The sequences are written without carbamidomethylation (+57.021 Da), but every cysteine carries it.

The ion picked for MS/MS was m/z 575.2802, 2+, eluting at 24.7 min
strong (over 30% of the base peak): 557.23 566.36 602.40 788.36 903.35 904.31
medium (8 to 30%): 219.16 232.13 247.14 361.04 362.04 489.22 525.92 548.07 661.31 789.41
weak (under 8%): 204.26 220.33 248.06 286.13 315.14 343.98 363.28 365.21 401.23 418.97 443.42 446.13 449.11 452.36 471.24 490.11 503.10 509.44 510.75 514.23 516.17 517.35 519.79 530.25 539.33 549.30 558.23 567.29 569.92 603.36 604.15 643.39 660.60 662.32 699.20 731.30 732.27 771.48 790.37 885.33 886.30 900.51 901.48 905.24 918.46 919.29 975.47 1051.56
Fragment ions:
| m/z | ion |
|---|---|
| 232.13 | y(2) |
| 361.04 | y(3) |
| 489.22 | y(4) |
| 602.40 | y(5) |
| 731.30 | y(6) |
| 219.16 | b(2) |
| 548.07 | b(5) |
| 661.31 | b(6) |
| 918.46 | b(8) |
| 975.47 | b(9) |
| 530.25 | b(5)-H2O |
| 643.39 | b(6)-H2O |
| 771.48 | b(7)-H2O |
| 566.36 | precursor-H2O^2 |
| 490.11 | y(4) iso1 |
| 603.36 | y(5) iso1 |
| 662.32 | b(6) iso1 |
| 732.27 | y(6) iso1 |
| 919.29 | b(8) iso1 |
Peptide: M[Oxidation]ATVQ[Deamidated]LQEGR (50%); or M[Oxidation]ATVQ[Deamidated]QLEGR (25%)
These differ by one swap of neighbours.

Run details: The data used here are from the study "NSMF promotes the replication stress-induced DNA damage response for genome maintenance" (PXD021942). The sample was sourced from Homo sapiens. Sample conditions: strain: HEK293T; material: cell lysate; extract: FLAG-M2 immunoprecipitation, in-gel digest. The protease used was trypsin. How were the spectra acquired? On Orbitrap Fusion Lumos, using CID. Fragment m/z values are accurate only to about 0.5.